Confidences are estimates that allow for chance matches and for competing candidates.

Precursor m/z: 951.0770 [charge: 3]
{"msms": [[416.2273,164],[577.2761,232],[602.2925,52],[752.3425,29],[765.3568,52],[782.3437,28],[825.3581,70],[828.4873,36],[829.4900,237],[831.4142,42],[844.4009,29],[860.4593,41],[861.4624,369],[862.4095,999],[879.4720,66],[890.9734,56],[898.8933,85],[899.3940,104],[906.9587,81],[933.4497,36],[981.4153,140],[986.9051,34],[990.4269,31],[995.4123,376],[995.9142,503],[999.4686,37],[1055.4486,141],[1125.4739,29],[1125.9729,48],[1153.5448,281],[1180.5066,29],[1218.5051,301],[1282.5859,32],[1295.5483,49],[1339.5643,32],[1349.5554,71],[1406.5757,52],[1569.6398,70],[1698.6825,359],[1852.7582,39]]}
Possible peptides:
1. YVDEYRNDYMGYEPGHPYGEPGSR	confident
Modified residues: none
Formula: C126H171N33O42S
Monoisotopic mass: 2850.1980 Da
Share of listed intensity explained: 77%
Bonds covered: 13 of 23
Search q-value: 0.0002
Stretches of unproven order: Y1-D3, E4-D8, P14-G15, G19-E20, P21-G22, S23-R24
Matched peaks:
ion	m/z
y8	862.4095
b16(2+) M+1	995.9142
b16(2+)	995.4123
b13	1698.6825
b9	1218.5051
y11	1153.5448
y11(2+)	577.2761
y4	416.2273
b8	1055.4486
y16(2+) M+1	899.3940
y16(2+)	898.8933
b10	1349.5554
y21(3+)	825.3581
b12	1569.6398
b11	1406.5757
y7	765.3568
y6	602.2925
b22(2+)	1295.5483
b18(2+) M+1	1125.9729
b15	1852.7582
y9	999.4686
b16-NH3(2+)	986.9051
y12	1282.5859
b18(2+)	1125.4739
y8-H2O	844.4009

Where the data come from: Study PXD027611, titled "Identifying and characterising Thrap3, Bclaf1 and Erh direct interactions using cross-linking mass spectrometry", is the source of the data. The biological source of the sample is Mus musculus. Sample conditions: strain: mouse embryonic stem cells; material: nuclear extract; treatment: DSSO cross-linking; extract: anti-ARID1A immunoprecipitation, high-pH reversed-phase fractionated. Protease for the digest: trypsin. Acquisition: CID on Orbitrap Fusion Lumos.